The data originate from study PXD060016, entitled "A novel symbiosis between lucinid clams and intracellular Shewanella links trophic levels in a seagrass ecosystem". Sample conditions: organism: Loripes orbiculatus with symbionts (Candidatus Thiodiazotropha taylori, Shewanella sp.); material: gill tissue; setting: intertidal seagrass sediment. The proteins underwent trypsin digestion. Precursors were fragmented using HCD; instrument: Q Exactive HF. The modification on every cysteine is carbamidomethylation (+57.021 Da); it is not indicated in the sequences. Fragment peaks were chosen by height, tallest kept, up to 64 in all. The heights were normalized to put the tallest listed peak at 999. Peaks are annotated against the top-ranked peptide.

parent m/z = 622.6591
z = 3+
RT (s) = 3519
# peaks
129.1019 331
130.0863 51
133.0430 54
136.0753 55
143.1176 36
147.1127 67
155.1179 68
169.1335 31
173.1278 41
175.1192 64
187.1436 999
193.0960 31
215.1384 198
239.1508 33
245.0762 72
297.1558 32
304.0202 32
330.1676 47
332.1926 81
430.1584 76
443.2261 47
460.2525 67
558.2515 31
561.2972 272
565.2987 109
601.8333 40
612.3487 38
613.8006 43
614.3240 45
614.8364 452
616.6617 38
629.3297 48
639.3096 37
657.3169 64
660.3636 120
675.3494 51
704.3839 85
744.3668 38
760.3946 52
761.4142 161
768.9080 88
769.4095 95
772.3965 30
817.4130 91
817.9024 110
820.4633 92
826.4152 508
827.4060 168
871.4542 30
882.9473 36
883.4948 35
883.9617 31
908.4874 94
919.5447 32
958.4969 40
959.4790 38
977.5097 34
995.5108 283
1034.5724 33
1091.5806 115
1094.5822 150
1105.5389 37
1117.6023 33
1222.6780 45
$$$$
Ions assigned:
147.1127,y(1) +K
332.1926,y(3) +GQ
460.2525,y(4) +Q
561.2972,y(5) +T
660.3636,y(6) +V
761.4142,y(7) +T
908.4874,y(8) +F
995.5108,y(9) +S
1094.5822,y(10) +V
1222.6780,y(11) +K
704.3839,y(13)^2+ +GQ
768.9080,y(14)^2+ +E
826.4152,y(15)^2+ +D
882.9473,y(16)^2+ +L
215.1384,b(2) +TL
330.1676,b(3) +D
772.3965,b(7)
871.4542,b(8) +V
958.4969,b(9) +S
1105.5389,b(10) +F
129.1019,y(1)-H2O
130.0863,y(1)-NH3
443.2261,y(4)-NH3
977.5097,y(9)-H2O
760.3946,y(14)-NH3^2+
817.4130,y(15)-H2O^2+
817.9024,y(15)-NH3^2+
187.1436,a(2)
616.6617,p-H2O^3+
245.0762,internal DE
430.1584,internal DEGQ
769.4095,y(14)^2+ M+1
Putative peptide: TLDEGQKVSFTVTQGQK (prob. 0.99)
Calculated mass: 1864.9531 Da; Measured neutral mass: 1864.955 Da; Stretches of unproven order: G5-Q6, G15-Q16